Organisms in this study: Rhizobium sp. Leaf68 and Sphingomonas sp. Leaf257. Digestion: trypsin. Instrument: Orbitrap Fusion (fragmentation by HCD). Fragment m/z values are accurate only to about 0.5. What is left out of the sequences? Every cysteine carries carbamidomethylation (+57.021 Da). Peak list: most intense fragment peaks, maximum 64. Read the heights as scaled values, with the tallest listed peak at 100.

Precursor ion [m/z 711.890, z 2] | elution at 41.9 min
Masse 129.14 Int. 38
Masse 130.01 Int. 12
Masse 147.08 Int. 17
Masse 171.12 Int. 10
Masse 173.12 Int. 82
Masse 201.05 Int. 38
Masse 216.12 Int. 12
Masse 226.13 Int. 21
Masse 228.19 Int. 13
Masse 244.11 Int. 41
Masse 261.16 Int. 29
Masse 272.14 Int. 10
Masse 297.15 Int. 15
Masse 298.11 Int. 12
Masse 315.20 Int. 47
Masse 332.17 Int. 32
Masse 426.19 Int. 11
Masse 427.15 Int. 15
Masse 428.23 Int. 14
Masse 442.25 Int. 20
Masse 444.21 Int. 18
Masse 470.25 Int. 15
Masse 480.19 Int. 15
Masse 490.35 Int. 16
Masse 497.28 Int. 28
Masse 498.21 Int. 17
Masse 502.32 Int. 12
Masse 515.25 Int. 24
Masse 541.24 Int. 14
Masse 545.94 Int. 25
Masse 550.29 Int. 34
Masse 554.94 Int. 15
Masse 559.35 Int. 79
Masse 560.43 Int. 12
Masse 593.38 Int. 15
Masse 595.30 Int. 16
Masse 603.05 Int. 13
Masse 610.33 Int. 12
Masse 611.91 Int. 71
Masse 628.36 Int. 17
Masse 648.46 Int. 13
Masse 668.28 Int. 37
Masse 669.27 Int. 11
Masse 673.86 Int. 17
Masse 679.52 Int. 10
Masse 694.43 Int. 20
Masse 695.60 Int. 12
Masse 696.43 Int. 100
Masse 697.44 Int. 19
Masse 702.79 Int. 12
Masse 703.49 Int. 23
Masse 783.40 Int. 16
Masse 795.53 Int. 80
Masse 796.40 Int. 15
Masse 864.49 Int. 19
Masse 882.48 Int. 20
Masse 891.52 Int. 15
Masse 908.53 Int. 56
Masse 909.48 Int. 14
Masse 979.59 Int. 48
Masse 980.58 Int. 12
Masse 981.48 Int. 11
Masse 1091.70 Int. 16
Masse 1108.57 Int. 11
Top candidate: SLNEALVHGGIANK (near certain)
PTMs: none; Formula: C61H103N19O20; Backbone bonds with an ion: 12 of 13; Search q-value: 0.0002; From protein: CTP synthase (pyrG, A0ABU5LPQ6); Residues whose order the peaks leave open: G10-I11
Explained peaks:
129.14	y1-H2O
147.08	y1
173.12	a2
201.05	b2
244.11	y2-NH3
261.16	y2
297.15	b3-H2O
315.20	b3
332.17	y3
426.19	b4-H2O
427.15	b4-NH3
444.21	b4
497.28	b5-H2O
502.32	y5
515.25	b5
541.24	y6-H2O
554.94	y11^2
559.35	y6
560.43	y6 13C
610.33	b6-H2O
611.91	y12^2
628.36	b6
668.28	y13^2
696.43	y7
697.44	y7 13C
702.79	p-H2O^2
795.53	y8
796.40	y8 13C
864.49	b8
891.52	y9-NH3
908.53	y9
909.48	y9 13C
979.59	y10
980.58	y10 13C
1108.57	y11